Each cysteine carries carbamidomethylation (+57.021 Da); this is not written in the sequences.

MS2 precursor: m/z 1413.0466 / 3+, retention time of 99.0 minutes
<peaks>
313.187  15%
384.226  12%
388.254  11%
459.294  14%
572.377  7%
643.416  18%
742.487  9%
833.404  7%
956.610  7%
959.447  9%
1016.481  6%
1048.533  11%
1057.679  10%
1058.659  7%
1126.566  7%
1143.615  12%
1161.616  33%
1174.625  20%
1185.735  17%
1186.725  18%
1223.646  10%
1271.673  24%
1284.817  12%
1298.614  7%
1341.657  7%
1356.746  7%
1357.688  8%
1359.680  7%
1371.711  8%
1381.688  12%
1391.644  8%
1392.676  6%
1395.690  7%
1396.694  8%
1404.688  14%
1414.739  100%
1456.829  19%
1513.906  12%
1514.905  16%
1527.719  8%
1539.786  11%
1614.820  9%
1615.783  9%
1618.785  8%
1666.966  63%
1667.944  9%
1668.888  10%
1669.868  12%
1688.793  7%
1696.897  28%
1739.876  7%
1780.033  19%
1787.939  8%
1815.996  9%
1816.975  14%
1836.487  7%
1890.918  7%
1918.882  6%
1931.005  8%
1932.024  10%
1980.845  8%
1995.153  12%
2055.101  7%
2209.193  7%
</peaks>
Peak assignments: 388.25 (y4); 459.29 (y5); 572.38 (y6); 643.42 (y7); 742.49 (y8); 956.61 (y10); 1057.68 (y11); 1185.74 (y12); 1513.91 (y15); 1816.00 (y18); 313.19 (b3); 384.23 (b4); 1341.66 (b12); 1688.79 (b15); 959.45 (b17++); 1514.91 (y15 13C)
Top hit: AIQAYGM[Oxidation]KPHDIFEANDLFENGNMTQVQTTLVALAGLAK with an M+1 precursor [0.45] or AIQAYGM[Oxidation]KPHDIFEANDLFEN[Deamidated]GNMTQVQTTLVALAGLAK [0.35] or AIQAYGM[Oxidation]KPHDIFEAN[Deamidated]DLFENGNMTQVQTTLVALAGLAK [0.10]

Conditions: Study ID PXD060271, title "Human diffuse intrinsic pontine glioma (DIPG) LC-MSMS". Species of origin: Homo sapiens. The sample was digested using trypsin. Which instrument and fragmentation? Q Exactive HF and HCD.